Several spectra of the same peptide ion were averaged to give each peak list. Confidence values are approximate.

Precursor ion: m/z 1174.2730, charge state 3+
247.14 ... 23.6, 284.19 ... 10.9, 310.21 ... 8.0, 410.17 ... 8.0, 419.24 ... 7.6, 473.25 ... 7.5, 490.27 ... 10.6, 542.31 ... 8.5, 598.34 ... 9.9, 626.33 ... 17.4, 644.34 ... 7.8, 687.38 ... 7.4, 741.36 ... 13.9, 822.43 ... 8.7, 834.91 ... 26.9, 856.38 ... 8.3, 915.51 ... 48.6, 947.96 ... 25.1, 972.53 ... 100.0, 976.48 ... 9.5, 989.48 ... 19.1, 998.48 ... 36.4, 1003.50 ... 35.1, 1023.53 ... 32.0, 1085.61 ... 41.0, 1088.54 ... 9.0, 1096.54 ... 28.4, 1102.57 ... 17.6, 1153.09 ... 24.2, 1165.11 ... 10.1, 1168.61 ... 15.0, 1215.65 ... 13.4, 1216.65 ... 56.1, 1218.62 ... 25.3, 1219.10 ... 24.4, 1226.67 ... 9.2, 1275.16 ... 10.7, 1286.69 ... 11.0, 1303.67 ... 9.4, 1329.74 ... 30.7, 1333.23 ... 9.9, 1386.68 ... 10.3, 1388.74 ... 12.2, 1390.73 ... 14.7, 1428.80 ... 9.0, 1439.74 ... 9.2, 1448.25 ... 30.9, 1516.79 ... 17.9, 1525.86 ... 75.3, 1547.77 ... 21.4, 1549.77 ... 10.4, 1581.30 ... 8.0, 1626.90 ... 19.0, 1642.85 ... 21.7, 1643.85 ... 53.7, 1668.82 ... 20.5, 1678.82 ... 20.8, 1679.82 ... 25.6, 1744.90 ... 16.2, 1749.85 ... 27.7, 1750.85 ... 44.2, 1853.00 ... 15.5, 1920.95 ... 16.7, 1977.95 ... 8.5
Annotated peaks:
  247.14 b2
  310.21 int(PVI)
  419.24 y3
  490.27 y4
  598.34 a5
  626.33 b5
  741.36 b6
  834.91 b14²⁺
  856.38 b7
  915.51 y9
  947.96 b16²⁺
  972.53 y10
  989.48 b17-H2O²⁺
  998.48 b17²⁺
  1085.61 y11
  1096.54 b19²⁺
  1153.09 b20²⁺
  1168.61 p-NH3³⁺
  1216.65 y12
  1275.16 b22²⁺
  1303.67 b23²⁺
  1329.74 y13
  1333.23 y25²⁺
  1386.68 b11
  1390.73 y26²⁺
  1428.80 y14
  1439.74 y27-NH3²⁺
  1448.25 y27²⁺
  1516.79 y28²⁺
  1525.86 y15
  1581.30 y29²⁺
  1626.90 y16
  1668.82 b14
  1853.00 y18
  1977.95 b17-H2O
Possible sequences:
- VFIEHN[Deamidated]DNFRLPANPETPVIMIGPGTGIAPFR, firm
Formula: C161H246N42O45S
Intensity explained: 61%
Cleavages seen: 18 of 31
Protein's organism: Escherichia coli

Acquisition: The sample was taken from Escherichia coli. These are HCD spectra.